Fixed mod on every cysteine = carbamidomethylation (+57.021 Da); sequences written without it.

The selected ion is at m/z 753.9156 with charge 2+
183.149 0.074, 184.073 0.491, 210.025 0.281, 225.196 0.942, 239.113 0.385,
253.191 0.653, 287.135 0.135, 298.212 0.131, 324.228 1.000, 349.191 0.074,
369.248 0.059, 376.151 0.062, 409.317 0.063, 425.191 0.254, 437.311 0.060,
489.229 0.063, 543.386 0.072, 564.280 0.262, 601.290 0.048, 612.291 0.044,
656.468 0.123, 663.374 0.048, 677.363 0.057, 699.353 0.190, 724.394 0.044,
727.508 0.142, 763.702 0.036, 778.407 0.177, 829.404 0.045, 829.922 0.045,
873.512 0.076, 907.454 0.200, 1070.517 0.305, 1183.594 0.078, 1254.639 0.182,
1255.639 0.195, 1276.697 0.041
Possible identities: {"(+26)-LLALYETISQAMK": "strong, 85%"}
Mods: an acetaldehyde adduct on the N-terminus
Theoretical neutral mass: 1505.8164 Da
Explained intensity: 63%
Cleavages seen: 8 of 12
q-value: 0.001
Neutral mass: 1505.817 Da
Order not fixed by the main ion series: L1-L2, S9-Q10, A11-K13
Ions assigned:
y3 +AMK	349.191
y5 +SQ	564.280
y6 +I	677.363
y7 +T	778.407
y8 +E	907.454
y9 +Y	1070.517
y10 +L	1183.594
y11 +A	1254.639
b2 +(+26)-LL	253.191
b3 +A	324.228
b4 +L	437.311
a2	225.196
a4	409.317
internal SQA	287.135
internal LAL	298.212
y11 iso1	1255.639

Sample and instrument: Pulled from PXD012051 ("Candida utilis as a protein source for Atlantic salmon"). Species: Salmo salar. Experimental condition: material: blood plasma. Enzymatic digestion was performed using trypsin. Mass spectrometer: Q Exactive.